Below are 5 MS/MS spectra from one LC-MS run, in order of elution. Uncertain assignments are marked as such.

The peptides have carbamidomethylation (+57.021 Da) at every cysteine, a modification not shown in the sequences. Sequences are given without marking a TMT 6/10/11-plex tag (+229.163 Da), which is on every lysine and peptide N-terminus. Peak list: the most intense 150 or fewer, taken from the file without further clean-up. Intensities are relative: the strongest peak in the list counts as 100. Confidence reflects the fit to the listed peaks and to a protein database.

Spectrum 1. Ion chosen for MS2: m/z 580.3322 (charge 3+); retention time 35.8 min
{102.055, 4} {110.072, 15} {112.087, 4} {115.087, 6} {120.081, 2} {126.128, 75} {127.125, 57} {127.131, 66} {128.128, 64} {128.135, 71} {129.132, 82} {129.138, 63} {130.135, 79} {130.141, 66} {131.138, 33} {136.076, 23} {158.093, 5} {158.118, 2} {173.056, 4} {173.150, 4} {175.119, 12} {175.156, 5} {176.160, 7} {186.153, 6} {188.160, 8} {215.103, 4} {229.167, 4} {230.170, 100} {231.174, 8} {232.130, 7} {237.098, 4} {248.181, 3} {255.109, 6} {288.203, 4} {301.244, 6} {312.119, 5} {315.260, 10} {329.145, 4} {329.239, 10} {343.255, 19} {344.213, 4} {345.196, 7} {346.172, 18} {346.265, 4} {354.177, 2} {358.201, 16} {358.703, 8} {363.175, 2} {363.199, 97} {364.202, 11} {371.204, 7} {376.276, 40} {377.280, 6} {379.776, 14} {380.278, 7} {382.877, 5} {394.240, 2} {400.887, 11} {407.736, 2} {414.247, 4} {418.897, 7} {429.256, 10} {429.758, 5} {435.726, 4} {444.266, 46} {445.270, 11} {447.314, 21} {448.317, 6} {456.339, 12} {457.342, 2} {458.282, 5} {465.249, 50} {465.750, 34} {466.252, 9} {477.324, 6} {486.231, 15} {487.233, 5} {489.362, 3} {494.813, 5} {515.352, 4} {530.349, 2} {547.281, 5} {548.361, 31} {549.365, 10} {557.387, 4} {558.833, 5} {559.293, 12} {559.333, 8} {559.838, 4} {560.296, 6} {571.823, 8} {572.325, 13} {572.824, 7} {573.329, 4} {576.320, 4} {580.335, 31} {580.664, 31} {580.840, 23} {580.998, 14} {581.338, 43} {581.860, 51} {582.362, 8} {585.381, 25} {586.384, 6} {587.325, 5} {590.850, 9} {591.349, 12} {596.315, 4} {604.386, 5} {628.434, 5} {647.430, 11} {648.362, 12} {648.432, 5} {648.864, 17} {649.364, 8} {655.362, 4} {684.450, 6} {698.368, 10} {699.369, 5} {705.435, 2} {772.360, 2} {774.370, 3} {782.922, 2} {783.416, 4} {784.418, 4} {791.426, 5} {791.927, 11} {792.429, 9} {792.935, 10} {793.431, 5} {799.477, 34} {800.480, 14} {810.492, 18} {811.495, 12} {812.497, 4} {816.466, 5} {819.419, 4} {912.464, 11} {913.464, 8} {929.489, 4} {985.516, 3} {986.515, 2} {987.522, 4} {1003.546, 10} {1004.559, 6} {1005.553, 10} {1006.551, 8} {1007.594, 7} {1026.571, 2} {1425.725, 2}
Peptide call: VDDRVDYVTAK (0.99)
Theoretical neutral mass: 1737.9667 Da
Backbone bonds with an ion: 10 of 10
Species: Mus musculus
Observed mass: 1737.975 Da
Matched peaks: 112.087 = imm. R-NH3, 126.128 = reporter ion, 127.125 = reporter ion, 127.131 = reporter ion, 128.128 = reporter ion, 128.135 = reporter ion, 129.132 = reporter ion, 129.138 = reporter ion, 130.135 = reporter ion, 130.141 = reporter ion, 131.138 = reporter ion, 136.076 = imm. Y, 230.170 = tag ion, 231.174 = tag ion iso1, 301.244 = a1, 329.239 = b1, 358.201 = b4(2+), 358.703 = b4(2+) iso1, 371.204 = int. DRV, 376.276 = y1, 377.280 = y1 iso1, 407.736 = b5(2+), 444.266 = b2, 445.270 = b2 iso1, 447.314 = y2, 448.317 = y2 iso1, 465.249 = b6(2+), 465.750 = b6(2+) iso1, 466.252 = b6(2+) iso2, 486.231 = int. DDRV, 487.233 = int. DDRV iso1, 530.349 = y3-H2O, 548.361 = y3, 549.365 = y3 iso1, 559.293 = b3, 560.296 = b3 iso1, 590.850 = y8(2+), 591.349 = y8(2+) iso1, 596.315 = b8(2+), 647.430 = y4, 648.362 = y9(2+), 648.432 = y4 iso1, 648.864 = y9(2+) iso1, 649.364 = y9(2+) iso2, 698.368 = b4-NH3, 699.369 = b4-NH3 iso1, 810.492 = y5, 811.495 = y5 iso1, 812.497 = y5 iso2, 912.464 = b6-NH3, 913.464 = b6-NH3 iso1, 929.489 = b6

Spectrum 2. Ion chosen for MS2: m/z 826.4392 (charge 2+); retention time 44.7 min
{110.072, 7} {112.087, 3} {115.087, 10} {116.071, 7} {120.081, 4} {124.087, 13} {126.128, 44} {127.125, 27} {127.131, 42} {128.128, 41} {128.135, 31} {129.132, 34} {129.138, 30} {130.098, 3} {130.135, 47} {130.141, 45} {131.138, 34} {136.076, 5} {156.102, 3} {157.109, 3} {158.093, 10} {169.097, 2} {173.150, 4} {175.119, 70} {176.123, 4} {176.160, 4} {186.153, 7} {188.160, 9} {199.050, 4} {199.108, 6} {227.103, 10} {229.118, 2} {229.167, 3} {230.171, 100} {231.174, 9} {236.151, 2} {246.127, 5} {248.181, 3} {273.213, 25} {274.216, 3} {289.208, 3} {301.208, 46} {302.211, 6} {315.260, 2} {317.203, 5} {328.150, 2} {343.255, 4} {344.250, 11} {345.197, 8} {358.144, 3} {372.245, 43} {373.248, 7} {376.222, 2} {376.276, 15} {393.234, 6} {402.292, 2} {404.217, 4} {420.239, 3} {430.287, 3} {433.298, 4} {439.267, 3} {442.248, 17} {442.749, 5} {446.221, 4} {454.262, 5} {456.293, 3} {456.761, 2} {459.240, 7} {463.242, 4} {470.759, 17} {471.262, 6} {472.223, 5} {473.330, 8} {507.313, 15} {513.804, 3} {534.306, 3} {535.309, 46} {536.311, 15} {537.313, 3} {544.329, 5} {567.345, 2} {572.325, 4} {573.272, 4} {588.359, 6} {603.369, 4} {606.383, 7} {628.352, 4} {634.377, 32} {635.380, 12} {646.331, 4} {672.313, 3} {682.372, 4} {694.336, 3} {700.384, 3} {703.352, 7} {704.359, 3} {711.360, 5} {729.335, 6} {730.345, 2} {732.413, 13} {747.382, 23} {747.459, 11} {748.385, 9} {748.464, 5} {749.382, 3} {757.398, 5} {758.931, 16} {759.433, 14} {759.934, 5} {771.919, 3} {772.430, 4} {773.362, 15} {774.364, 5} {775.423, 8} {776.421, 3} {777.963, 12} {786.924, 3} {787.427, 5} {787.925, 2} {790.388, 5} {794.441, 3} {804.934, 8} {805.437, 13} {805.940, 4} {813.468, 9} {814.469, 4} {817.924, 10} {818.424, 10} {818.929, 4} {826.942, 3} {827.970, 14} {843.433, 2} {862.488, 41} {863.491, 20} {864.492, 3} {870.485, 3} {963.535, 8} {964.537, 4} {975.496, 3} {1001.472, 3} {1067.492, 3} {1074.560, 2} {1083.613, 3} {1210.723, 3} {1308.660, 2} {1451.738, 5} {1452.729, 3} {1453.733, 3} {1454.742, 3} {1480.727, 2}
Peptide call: AAYVLDTPEMR(cit)R (0.80)
Observed mass: 1650.864 Da
Matched peaks: 112.087 = imm. R-NH3, 126.128 = reporter ion, 127.125 = reporter ion, 127.131 = reporter ion, 128.128 = reporter ion, 128.135 = reporter ion, 129.132 = reporter ion, 129.138 = reporter ion, 130.135 = reporter ion, 130.141 = reporter ion, 131.138 = reporter ion, 136.076 = imm. Y, 157.109 = y1-H2O, 158.093 = y1-NH3, 175.119 = y1, 176.123 = y1 iso1, 199.108 = int. TP, 227.103 = int. PE, 229.118 = int. LD, 230.171 = tag ion, 231.174 = tag ion iso1, 273.213 = a1, 274.216 = a1 iso1, 301.208 = b1, 302.211 = b1 iso1, 328.150 = int. TPE, 344.250 = a2, 358.144 = int. PEM, 372.245 = b2, 373.248 = b2 iso1, 376.222 = int. YVL, 446.221 = y3-NH3, 463.242 = y3, 507.313 = a3, 535.309 = b3, 536.311 = b3 iso1, 537.313 = b3 iso2, 606.383 = a4, 634.377 = b4, 635.380 = b4 iso1, 672.313 = y5-NH3, 747.459 = b5, 748.464 = b5 iso1, 773.362 = y6-NH3, 774.364 = y6-NH3 iso1, 790.388 = y6, 817.924 = precursor-NH3(2+), 818.424 = precursor-NH3(2+) iso1, 818.929 = precursor-NH3(2+) iso2, 862.488 = b6, 863.491 = b6 iso1, 864.492 = b6 iso2, 963.535 = b7, 964.537 = b7 iso1, 1001.472 = y8-NH3

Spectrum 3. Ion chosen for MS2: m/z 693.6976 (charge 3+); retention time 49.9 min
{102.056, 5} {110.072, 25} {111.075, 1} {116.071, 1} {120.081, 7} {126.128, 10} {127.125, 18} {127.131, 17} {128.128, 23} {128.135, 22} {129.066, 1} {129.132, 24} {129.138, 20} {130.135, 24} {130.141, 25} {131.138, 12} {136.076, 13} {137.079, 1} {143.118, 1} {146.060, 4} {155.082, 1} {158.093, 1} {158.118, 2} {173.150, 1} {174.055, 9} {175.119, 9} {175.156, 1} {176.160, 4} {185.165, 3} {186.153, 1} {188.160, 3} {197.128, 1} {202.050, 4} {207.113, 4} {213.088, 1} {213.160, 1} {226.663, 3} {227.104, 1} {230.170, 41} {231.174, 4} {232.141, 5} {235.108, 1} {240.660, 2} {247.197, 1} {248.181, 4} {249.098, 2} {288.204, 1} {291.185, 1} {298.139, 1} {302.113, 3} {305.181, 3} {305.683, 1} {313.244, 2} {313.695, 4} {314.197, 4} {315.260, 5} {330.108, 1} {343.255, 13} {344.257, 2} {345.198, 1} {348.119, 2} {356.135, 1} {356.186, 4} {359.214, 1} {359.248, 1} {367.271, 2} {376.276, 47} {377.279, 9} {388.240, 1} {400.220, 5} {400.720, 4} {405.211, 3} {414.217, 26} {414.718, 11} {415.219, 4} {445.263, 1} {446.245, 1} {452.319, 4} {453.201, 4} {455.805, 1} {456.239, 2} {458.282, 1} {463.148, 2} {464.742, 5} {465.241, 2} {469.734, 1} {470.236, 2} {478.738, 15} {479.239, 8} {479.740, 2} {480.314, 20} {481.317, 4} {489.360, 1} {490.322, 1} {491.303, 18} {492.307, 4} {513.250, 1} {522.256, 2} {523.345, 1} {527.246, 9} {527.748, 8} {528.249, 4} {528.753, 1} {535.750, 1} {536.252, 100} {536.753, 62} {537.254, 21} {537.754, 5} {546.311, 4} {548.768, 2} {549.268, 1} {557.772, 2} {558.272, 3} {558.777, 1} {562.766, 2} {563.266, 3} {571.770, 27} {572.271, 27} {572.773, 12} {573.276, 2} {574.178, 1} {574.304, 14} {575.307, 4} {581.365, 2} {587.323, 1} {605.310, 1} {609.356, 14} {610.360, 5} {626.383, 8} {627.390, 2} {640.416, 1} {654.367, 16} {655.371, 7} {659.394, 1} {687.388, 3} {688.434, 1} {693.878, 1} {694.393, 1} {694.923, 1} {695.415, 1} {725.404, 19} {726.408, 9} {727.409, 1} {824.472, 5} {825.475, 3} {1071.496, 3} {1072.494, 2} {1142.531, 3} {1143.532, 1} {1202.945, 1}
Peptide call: LHEW(diox)EDALVAYDK (0.90)
Theoretical neutral mass: 2078.0726 Da
Backbone bonds with an ion: 12 of 12
Species: Mus musculus
Observed mass: 2078.071 Da
Matched peaks: 102.056 = imm. E, 110.072 = imm. H, 111.075 = imm. H iso1, 126.128 = reporter ion, 127.125 = reporter ion, 127.131 = reporter ion, 128.128 = reporter ion, 128.135 = reporter ion, 129.132 = reporter ion, 129.138 = reporter ion, 130.135 = reporter ion, 130.141 = reporter ion, 131.138 = reporter ion, 136.076 = imm. Y, 137.079 = imm. Y iso1, 185.165 = int. LV-CO, 207.113 = int. AY-CO, 213.160 = int. LV, 230.170 = tag ion, 231.174 = tag ion iso1, 235.108 = int. AY, 240.660 = b2(2+), 305.181 = b3(2+), 305.683 = b3(2+) iso1, 315.260 = a1, 330.108 = int. EW(diox)-H2O, 343.255 = b1, 344.257 = b1 iso1, 348.119 = int. EW(diox), 359.248 = y1-NH3, 376.276 = y1, 377.279 = y1 iso1, 405.211 = b4-H2O(2+), 414.217 = b4(2+), 414.718 = b4(2+) iso1, 415.219 = b4(2+) iso2, 452.319 = a2, 463.148 = int. W(diox)ED, 469.734 = b5-H2O(2+), 478.738 = b5(2+), 479.239 = b5(2+) iso1, 479.740 = b5(2+) iso2, 480.314 = b2, 481.317 = b2 iso1, 491.303 = y2, 492.307 = y2 iso1, 527.246 = b6-H2O(2+), 527.748 = b6-H2O(2+) iso1, 528.249 = b6-H2O(2+) iso2, 528.753 = b6-H2O(2+) iso3, 536.252 = b6(2+), 536.753 = b6(2+) iso1, 537.254 = b6(2+) iso2, 537.754 = b6(2+) iso3, 562.766 = b7-H2O(2+), 571.770 = b7(2+), 572.271 = b7(2+) iso1, 572.773 = b7(2+) iso2, 573.276 = b7(2+) iso3, 581.365 = a3, 609.356 = b3, 610.360 = b3 iso1, 654.367 = y3, 655.371 = y3 iso1, 725.404 = y4, 726.408 = y4 iso1, 727.409 = y4 iso2, 824.472 = y5, 825.475 = y5 iso1, 1071.496 = b6, 1072.494 = b6 iso1, 1142.531 = b7, 1143.532 = b7 iso1

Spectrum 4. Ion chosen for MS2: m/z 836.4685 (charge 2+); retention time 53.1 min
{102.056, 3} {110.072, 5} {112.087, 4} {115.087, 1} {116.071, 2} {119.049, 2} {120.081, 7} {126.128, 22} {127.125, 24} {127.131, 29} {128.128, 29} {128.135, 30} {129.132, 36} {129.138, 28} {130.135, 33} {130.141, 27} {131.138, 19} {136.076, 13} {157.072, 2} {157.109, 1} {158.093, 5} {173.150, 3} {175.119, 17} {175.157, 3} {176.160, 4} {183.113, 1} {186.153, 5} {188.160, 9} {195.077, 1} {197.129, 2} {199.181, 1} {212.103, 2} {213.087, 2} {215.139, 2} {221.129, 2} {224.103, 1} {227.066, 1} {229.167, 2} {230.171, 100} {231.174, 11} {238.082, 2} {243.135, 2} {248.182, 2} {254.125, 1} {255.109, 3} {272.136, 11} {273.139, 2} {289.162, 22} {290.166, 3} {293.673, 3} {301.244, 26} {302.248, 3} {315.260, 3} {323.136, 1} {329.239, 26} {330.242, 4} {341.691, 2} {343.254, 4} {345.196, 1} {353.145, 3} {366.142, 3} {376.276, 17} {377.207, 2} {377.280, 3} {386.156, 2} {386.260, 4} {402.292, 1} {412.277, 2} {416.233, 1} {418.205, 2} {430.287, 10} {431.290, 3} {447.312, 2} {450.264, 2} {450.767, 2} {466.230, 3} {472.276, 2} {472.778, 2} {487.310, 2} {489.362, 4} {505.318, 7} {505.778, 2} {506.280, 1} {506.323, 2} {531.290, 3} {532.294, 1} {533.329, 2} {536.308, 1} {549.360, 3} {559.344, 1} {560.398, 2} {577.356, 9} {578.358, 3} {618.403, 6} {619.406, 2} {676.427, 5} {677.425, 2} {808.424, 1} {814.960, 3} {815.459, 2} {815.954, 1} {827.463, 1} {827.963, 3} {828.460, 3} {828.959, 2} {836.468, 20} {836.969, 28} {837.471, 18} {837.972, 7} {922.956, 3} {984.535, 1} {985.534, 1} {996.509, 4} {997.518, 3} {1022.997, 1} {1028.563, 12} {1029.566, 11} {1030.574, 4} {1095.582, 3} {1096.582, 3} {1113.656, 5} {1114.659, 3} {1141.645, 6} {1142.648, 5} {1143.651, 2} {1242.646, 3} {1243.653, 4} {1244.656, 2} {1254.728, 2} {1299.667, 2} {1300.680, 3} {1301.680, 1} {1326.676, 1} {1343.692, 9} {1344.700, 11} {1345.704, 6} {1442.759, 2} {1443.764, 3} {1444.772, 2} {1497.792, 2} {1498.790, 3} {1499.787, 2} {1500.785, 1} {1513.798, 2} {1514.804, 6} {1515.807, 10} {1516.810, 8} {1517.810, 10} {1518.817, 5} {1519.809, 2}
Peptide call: VTFVD(-h2o)TPGIIENR (0.70); alternatively VTFVDT(-h2o)PGIIENR (0.15)
Species: Mus musculus
Observed mass: 1670.922 Da
Matched peaks under the best match: 102.056 = imm. E, 112.087 = imm. R-NH3, 120.081 = imm. F, 126.128 = reporter ion, 127.125 = reporter ion, 127.131 = reporter ion, 128.128 = reporter ion, 128.135 = reporter ion, 129.132 = reporter ion, 129.138 = reporter ion, 130.135 = reporter ion, 130.141 = reporter ion, 131.138 = reporter ion, 157.109 = y1-H2O, 158.093 = y1-NH3, 175.119 = y1, 230.171 = tag ion, 231.174 = tag ion iso1, 272.136 = y2-NH3, 273.139 = y2-NH3 iso1, 289.162 = y2, 290.166 = y2 iso1, 301.244 = a1, 302.248 = a1 iso1, 329.239 = b1, 330.242 = b1 iso1, 353.145 = int. D(-h2o)TPG, 402.292 = a2, 412.277 = b2-H2O, 418.205 = y3, 430.287 = b2, 431.290 = b2 iso1, 531.290 = y4, 532.294 = y4 iso1, 549.360 = a3, 559.344 = b3-H2O, 577.356 = b3, 578.358 = b3 iso1, 676.427 = b4, 677.425 = b4 iso1, 827.463 = precursor-H2O(2+), 836.468 = precursor(2+), 836.969 = precursor(2+) iso1, 837.471 = precursor(2+) iso2, 837.972 = precursor(2+) iso3, 996.509 = y9, 997.518 = y9 iso1, 1028.563 = b8, 1029.566 = b8 iso1, 1030.574 = b8 iso2, 1095.582 = y10, 1096.582 = y10 iso1, 1113.656 = a9, 1114.659 = a9 iso1, 1141.645 = b9, 1142.648 = b9 iso1, 1143.651 = b9 iso2, 1242.646 = y11, 1243.653 = y11 iso1, 1244.656 = y11 iso2, 1254.728 = b10, 1326.676 = y12-NH3, 1343.692 = y12, 1344.700 = y12 iso1, 1345.704 = y12 iso2

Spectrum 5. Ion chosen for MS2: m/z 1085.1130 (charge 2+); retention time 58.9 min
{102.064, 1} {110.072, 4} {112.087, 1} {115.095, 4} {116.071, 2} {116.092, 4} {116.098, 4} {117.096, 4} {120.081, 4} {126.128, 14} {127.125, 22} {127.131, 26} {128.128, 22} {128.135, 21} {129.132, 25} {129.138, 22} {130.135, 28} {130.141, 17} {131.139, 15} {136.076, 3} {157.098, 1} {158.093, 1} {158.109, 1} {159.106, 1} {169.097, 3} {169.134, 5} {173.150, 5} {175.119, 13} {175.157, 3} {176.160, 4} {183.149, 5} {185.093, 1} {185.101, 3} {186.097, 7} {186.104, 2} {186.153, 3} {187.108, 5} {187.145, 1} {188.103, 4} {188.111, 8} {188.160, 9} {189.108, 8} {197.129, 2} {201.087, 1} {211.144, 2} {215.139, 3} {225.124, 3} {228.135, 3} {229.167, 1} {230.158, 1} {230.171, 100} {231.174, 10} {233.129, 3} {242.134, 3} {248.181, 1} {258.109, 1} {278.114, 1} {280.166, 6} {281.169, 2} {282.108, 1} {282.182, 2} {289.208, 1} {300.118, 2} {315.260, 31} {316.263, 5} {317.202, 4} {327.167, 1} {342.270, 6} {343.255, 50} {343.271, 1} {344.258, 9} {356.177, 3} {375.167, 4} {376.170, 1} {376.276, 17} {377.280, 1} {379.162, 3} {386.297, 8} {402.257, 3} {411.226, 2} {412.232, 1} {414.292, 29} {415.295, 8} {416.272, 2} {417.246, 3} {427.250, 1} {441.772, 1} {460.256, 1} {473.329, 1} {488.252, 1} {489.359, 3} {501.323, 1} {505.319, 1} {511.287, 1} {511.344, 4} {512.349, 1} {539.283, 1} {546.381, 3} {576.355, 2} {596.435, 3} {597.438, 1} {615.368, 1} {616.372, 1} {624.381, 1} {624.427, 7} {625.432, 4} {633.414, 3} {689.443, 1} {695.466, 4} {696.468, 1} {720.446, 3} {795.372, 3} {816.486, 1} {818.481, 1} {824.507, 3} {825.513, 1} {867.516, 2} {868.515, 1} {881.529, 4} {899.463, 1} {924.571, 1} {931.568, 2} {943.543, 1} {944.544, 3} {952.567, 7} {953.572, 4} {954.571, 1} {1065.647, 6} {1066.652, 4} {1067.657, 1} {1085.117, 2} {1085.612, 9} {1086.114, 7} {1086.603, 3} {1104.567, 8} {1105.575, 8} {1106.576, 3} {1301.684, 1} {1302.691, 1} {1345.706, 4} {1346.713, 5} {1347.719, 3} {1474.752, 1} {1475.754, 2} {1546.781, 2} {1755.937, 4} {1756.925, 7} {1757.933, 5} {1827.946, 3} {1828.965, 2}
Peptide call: IAPLAEGALPYNLAELQ(deam)R (0.95)
Theoretical neutral mass: 2168.2044 Da
Backbone bonds with an ion: 11 of 17
Species: Mus musculus
Observed mass: 2168.211 Da
Matched peaks: 112.087 = imm. R-NH3, 126.128 = reporter ion, 127.125 = reporter ion, 127.131 = reporter ion, 128.128 = reporter ion, 128.135 = reporter ion, 129.132 = reporter ion, 129.138 = reporter ion, 130.135 = reporter ion, 130.141 = reporter ion, 131.139 = reporter ion, 136.076 = imm. Y, 158.093 = y1-NH3, 175.119 = y1, 230.171 = tag ion, 231.174 = tag ion iso1, 258.109 = int. AEG, 282.182 = int. APL, 315.260 = a1, 316.263 = a1 iso1, 343.255 = b1, 344.258 = b1 iso1, 375.167 = int. PYN, 376.170 = int. PYN iso1, 386.297 = a2, 411.226 = int. PLAE, 412.232 = int. PLAE iso1, 414.292 = b2, 415.295 = b2 iso1, 417.246 = y3, 488.252 = int. LPYN, 511.344 = b3, 512.349 = b3 iso1, 539.283 = int. PLAEGA, 596.435 = a4, 597.438 = a4 iso1, 624.427 = b4, 625.432 = b4 iso1, 695.466 = b5, 696.468 = b5 iso1, 824.507 = b6, 825.513 = b6 iso1, 881.529 = b7, 924.571 = a8, 952.567 = b8, 953.572 = b8 iso1, 954.571 = b8 iso2, 1065.647 = b9, 1066.652 = b9 iso1, 1067.657 = b9 iso2, 1085.117 = precursor(2+), 1104.567 = y9, 1105.575 = y9 iso1, 1106.576 = y9 iso2, 1345.706 = y12, 1346.713 = y12 iso1, 1347.719 = y12 iso2, 1474.752 = y13, 1755.937 = y16

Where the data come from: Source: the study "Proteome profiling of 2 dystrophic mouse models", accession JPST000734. Species sampled: Mus musculus. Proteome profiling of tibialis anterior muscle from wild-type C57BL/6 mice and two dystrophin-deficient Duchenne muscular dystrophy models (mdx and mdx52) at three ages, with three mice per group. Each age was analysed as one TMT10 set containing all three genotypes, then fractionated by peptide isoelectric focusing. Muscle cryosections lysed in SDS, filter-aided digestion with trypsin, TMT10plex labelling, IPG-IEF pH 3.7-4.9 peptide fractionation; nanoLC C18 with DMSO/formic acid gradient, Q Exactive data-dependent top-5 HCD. Sample details: strain: C57BL/6 background; material: tibialis anterior muscle; health: mixed: healthy and Duchenne muscular dystrophy models; time: 16 weeks of age; multiplexed genotypes: wild type, mdx, mdx52 (3 mice each); fraction: IEF fraction 37. Digestion protease: trypsin. Fragmentation by HCD; spectra measured on Q Exactive.